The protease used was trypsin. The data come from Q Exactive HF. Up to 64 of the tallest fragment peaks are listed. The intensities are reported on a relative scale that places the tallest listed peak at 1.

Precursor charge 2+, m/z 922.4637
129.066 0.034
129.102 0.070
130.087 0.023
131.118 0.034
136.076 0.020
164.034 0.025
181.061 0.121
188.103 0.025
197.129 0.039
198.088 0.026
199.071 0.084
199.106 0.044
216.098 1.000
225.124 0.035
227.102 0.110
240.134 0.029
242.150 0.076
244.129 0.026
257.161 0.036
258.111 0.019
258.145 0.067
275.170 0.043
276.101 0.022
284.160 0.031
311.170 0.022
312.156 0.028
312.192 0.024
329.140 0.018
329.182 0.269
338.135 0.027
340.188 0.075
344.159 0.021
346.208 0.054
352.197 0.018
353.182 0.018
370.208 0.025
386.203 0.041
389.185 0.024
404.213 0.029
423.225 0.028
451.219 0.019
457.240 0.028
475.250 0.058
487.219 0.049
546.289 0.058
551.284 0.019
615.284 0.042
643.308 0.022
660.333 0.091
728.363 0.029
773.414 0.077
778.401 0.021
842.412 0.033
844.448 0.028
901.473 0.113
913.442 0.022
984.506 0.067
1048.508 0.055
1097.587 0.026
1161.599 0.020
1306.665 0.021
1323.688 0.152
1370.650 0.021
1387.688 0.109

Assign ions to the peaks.
275.170: y2
404.213: y3
475.250: y4
546.289: y5
660.333: y6
773.414: y7
844.448: y8
901.473: y9
1048.508: y10
1161.599: y11
1387.688: y13
216.098: b2
329.182: b3
457.240: b4
129.102: y1-H2O
130.087: y1-NH3
257.161: y2-H2O
258.145: y2-NH3
386.203: y3-H2O
643.308: y6-NH3
984.506: y10-CH4SO
1097.587: y11-CH4SO
1323.688: y13-CH4SO
1370.650: y13-NH3
198.088: b2-H2O
199.071: b2-NH3
311.170: b3-H2O
312.156: b3-NH3
778.401: b7-H2O
188.103: a2
129.066: internal GA
199.106: internal PE-CO
227.102: internal PE
242.150: internal QL
276.101: internal M(+15.99)GA
340.188: internal PEI
370.208: internal QLQ
389.185: internal IM(+15.99)GA
487.219: internal PEIM(+15.99)
615.284: internal PEIM(+15.99)GA

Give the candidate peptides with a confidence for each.
SQLQPEIM(+15.99)GALNAAEQK
Probability: 0.99
Close rivals: none in contention

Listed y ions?
y2, y3, y4, y5, y6, y7, y8, y9, y10, y11 and y13.

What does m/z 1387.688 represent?
For m/z 1387.688, the assignment is y13: the last 13 residues (PEIMGALNAAEQK), charge 1+.

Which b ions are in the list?
b2, b3 and b4.